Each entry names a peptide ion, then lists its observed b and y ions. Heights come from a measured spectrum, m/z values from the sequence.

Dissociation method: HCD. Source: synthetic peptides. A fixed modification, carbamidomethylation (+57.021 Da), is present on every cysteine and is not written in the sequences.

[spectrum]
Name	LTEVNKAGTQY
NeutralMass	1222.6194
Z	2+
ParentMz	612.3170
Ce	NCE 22
#m/z,I,Annotation
182.0812,0.21,y1
215.1390,0.73,b2
310.1397,0.19,y2
344.1816,0.33,b3
411.1874,0.06,y3
443.2500,0.27,b4
457.7507,0.02,b9^2+
468.2089,0.07,y4
505.2511,0.17,y9^2+
521.7800,0.31,b10^2+
539.2460,0.15,y5
555.7749,0.28,y10^2+
557.2930,0.09,b5
667.3409,0.20,y6
685.3879,0.09,b6
756.4250,0.14,b7
781.3839,0.89,y7
813.4465,0.09,b8
880.4523,0.63,y8
914.4942,0.20,b9
1009.4949,1.00,y9
1042.5527,0.12,b10
1110.5426,0.19,y10

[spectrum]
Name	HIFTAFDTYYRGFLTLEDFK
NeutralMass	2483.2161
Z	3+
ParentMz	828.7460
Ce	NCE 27
#m/z,I,Annotation
147.1128,0.10,y1
251.1503,0.74,b2
294.1812,0.35,y2
398.2187,0.06,b3
409.2082,0.05,y3
538.2507,0.03,y4
570.3035,0.02,b5
717.3719,0.03,b6
752.3825,0.04,y6
810.3857,0.07,b13^2+
826.9196,0.16,y13^2+
832.3988,0.05,b7
866.9277,0.03,b14^2+
917.4516,0.04,b15^2+
957.9673,0.06,y15^2+
993.4858,0.07,y16^2+
1038.5149,0.05,b17^2+
1044.0096,0.13,y17^2+
1096.0283,0.22,b18^2+
1096.5098,0.24,b9
1117.5438,1.00,y18^2+
1169.5626,0.06,b19^2+
1174.0859,0.18,y19^2+

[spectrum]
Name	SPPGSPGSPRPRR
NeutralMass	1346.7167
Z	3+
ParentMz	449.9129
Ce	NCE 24
#m/z,I,Annotation
175.1190,0.03,y1
185.0921,0.13,b2
461.7701,0.04,y8^2+
505.2861,0.02,y9^2+
533.7969,0.09,y10^2+
582.3232,1.00,y11^2+
1173.6123,0.02,b12

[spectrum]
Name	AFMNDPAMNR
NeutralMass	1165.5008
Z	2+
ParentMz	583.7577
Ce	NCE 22
#m/z,I,Annotation
175.1190,0.06,y1
219.1128,0.57,b2
289.1619,0.12,y2
350.1533,0.15,b3
409.1847,0.03,y7^2+
420.2024,0.08,y3
464.1962,0.08,b4
474.7049,0.75,y8^2+
491.2395,0.07,y4
548.2391,0.24,y9^2+
579.2231,0.34,b5
588.2922,1.00,y5
703.3192,0.29,y6
817.3621,0.69,y7
878.3535,0.04,b8
948.4026,0.67,y8

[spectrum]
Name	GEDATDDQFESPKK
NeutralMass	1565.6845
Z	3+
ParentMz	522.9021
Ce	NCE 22
#m/z,I,Annotation
147.1128,0.01,y1
187.0713,0.18,b2
230.1499,0.01,y4^2+
302.0983,0.05,b3
368.2054,0.01,y6^2+
372.2605,0.01,y3
373.1354,0.02,b4
459.2926,0.02,y4
474.1831,0.01,b5
489.7482,0.01,y8^2+
547.2617,0.05,y9^2+
588.3351,0.01,y5
597.7855,0.18,y10^2+
633.3041,0.17,y11^2+
690.8175,1.00,y12^2+
735.4036,0.01,y6
832.2955,0.01,b8
863.4622,0.01,y7
978.4891,0.01,y8
1093.5160,0.01,y9
1194.5637,0.01,y10

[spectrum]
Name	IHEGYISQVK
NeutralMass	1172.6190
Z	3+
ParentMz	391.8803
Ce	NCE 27
#m/z,I,Annotation
147.1128,0.06,y1
187.6235,0.01,y3^2+
219.1108,0.01,b4^2+
231.1396,0.03,y4^2+
246.1812,0.19,y2
251.1503,0.16,b2
287.6816,0.03,y5^2+
300.6425,0.01,b5^2+
374.2398,0.04,y3
380.1928,0.07,b3
400.7005,0.01,b7^2+
437.2143,0.17,b4
461.2718,1.00,y4
514.2640,0.01,b9^2+
530.7747,0.01,y9^2+
574.3559,0.14,y5
600.2776,0.53,b5
713.3617,0.02,b6
737.4192,0.01,y6
794.4407,0.01,y7
800.3937,0.01,b7
923.4833,0.01,y8

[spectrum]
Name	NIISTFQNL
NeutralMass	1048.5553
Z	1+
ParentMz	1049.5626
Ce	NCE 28
#m/z,I,Annotation
132.1019,0.02,y1
228.1343,1.00,b2
246.1448,0.13,y2
341.2183,0.91,b3
374.2034,0.36,y3
428.2504,0.18,b4
521.2719,0.26,y4
529.2980,0.07,b5
622.3195,0.15,y5
676.3665,0.18,b6
709.3515,0.18,y6
804.4250,0.20,b7
822.4356,0.16,y7
918.4680,0.14,b8

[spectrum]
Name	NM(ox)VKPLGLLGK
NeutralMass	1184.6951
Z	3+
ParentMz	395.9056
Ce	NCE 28
#m/z,I,Annotation
147.1128,0.18,y1
159.1128,0.12,y3^2+
204.1343,0.47,y2
215.6548,0.08,y4^2+
244.1656,0.11,y5^2+
245.1281,0.03,b4^2+
262.0856,0.32,b2
293.6545,0.03,b5^2+
317.2183,0.80,y3
349.2340,0.29,y7^2+
361.1540,0.08,b3
378.7073,0.02,b7^2+
413.2815,0.43,y8^2+
430.3024,0.14,y4
435.2493,0.02,b8^2+
462.8157,0.13,y9^2+
487.3239,1.00,y5
489.2490,0.02,b4
536.3334,0.34,y10^2+
586.3018,0.02,b5
600.4079,0.17,y6
697.4607,0.70,y7
699.3858,0.03,b6
756.4073,0.05,b7
825.5557,0.03,y8
869.4913,0.05,b8